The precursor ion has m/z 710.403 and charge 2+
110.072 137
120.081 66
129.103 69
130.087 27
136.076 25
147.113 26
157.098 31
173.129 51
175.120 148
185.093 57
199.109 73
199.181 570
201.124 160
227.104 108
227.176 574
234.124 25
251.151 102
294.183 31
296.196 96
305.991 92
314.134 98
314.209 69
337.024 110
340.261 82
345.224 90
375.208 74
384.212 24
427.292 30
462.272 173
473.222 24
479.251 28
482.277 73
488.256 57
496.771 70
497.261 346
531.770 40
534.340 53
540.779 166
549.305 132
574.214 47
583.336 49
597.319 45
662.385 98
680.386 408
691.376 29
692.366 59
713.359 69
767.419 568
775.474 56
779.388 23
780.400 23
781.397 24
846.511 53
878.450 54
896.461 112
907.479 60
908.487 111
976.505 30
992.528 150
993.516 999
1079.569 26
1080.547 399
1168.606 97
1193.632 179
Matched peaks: 175.120 = y1 +R, 345.224 = y3 +GL, 583.336 = y5 +TH, 680.386 = y6 +P, 767.419 = y7 +S, 384.212 = y7²⁺, 896.461 = y8 +Q[Deamidated], 993.516 = y9 +P, 497.261 = y9²⁺, 1080.547 = y10 +S, 540.779 = y10²⁺, 1193.632 = y11 +L, 597.319 = y11²⁺, 227.176 = b2 +LL, 340.261 = b3 +L, 427.292 = b4 +S, 375.208 = y7-H2O²⁺, 878.450 = y8-H2O, 488.256 = y9-H2O²⁺, 531.770 = y10-H2O²⁺, 199.181 = a2, 157.098 = internal SP-CO, 173.129 = internal LS-CO, 185.093 = internal SP, 199.109 = internal PT, 201.124 = internal LS, 227.104 = internal PQ[Deamidated], 296.196 = internal LLS-H2O, 314.134 = internal SPQ[Deamidated], 314.209 = internal LLS, 110.072 = imm. H
Best hit: LLLSPQ[Deamidated]SPTHGLR [0.99]
Mods: deamidation on Q6
Chemical formula: C63H106N18O19
Protein: Protein fuzzy homolog (FUZ, Q9BT04)
Organism: Homo sapiens
Neutral mass: 1418.791 Da
Order not fixed by the main ion series: T9-H10, G11-L12

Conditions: The origin of the sample is Homo sapiens. The peptide ions were fragmented by HCD.